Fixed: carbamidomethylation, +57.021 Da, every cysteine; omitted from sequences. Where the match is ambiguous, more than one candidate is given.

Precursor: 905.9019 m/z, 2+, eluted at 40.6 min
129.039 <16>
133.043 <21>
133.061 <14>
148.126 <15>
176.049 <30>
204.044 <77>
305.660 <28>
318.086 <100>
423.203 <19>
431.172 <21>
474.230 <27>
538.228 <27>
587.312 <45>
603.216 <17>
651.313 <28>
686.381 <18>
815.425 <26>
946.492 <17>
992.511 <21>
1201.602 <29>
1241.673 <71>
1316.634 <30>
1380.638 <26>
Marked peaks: {"y3 +TM(+15.99)R": 423.203, "y4 +D": 538.228, "y5 +I": 651.313, "y8 +LEV": 992.511, "y12": 1380.638, "b1 +(+43.01)-C": 204.044, "b2 +N": 318.086, "b3 +L": 431.172, "b5 +DG": 603.216, "y4-CH4SO": 474.230, "y5-CH4SO": 587.312, "y6-CH4SO": 686.381, "y7-CH4SO": 815.425, "y11-CH4SO": 1201.602, "y12-CH4SO": 1316.634, "a1": 176.049, "immonium C(cam)": 133.043}
Top hit: (+43.01)-CNLDGSELEVIDTM(+15.99)R (probable)
Matched intensity: 78% | Backbone bonds with an ion: 8 of 14 | Protein match: Prolow-density lipoprotein receptor-related protein 1 (Lrp1, Q91ZX7) | Location: 1770-1784 | Organism: Mus musculus | Residues whose order the peaks leave open: D4-G5, S6-E7, L8-V10, T13-R15

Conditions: Sample species: Mus musculus. The digesting enzyme was trypsin. Note that fragmentation was by HCD.